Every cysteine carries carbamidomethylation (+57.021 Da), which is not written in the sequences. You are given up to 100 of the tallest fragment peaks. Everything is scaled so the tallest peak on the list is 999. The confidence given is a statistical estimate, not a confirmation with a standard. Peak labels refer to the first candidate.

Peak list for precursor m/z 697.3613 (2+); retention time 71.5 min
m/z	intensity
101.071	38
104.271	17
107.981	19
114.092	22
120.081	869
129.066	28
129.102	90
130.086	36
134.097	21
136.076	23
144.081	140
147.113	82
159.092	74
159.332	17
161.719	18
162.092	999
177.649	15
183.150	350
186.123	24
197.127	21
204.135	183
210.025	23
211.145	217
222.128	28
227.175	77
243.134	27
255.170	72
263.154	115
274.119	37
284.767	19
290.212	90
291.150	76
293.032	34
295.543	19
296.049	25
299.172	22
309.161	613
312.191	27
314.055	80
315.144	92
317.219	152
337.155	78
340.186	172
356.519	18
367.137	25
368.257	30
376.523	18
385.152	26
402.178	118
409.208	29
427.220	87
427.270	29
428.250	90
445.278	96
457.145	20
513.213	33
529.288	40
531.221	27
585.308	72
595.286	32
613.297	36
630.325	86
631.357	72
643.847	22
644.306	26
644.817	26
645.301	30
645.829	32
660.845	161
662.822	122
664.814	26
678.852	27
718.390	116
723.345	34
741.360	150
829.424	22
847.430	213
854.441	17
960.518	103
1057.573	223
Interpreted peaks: 147.113 y1, 204.135 y2, 317.219 y3, 445.278 y4, 631.357 y5, 718.390 y6, 847.430 y7, 960.518 y8, 1057.573 y9, 529.288 y9²⁺, 337.155 b2, 129.102 y1-H2O, 130.086 y1-NH3, 186.123 y2-H2O, 427.270 y4-H2O, 428.250 y4-NH3, 829.424 y7-H2O, 162.092 a1, 309.161 a2, 183.150 PL-CO internal, 211.145 PL internal, 243.134 LE internal, 274.119 SW internal, 299.172 QIG internal, 315.144 WQ internal, 340.186 PLE internal, 402.178 SWQ internal, 427.220 PLES internal, 531.221 ESWQ internal, 613.297 PLESW internal, 741.360 PLESWQ internal, 101.071 Q immonium, 120.081 F immonium, 159.092 W immonium
Assignment: (+42.01)-FFPLESWQIGK
Chance of being right: 99%
Runners-up: none in contention
Molecular formula: C69H96N14O17; Calculated mass: 1392.7078 Da; Precursor mass error: +0.2 ppm; Bond coverage: 9 of 10; Protein: D-dopachrome decarboxylase (DDT, P30046); Protein's organism: Homo sapiens; Observed mass: 1392.708 Da; Residues whose order the peaks leave open: F1-F2

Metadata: This sample is of Homo sapiens origin. Experimental condition: material: ejaculated spermatozoa. Enzyme used for proteolysis: trypsin. Frag. method: HCD.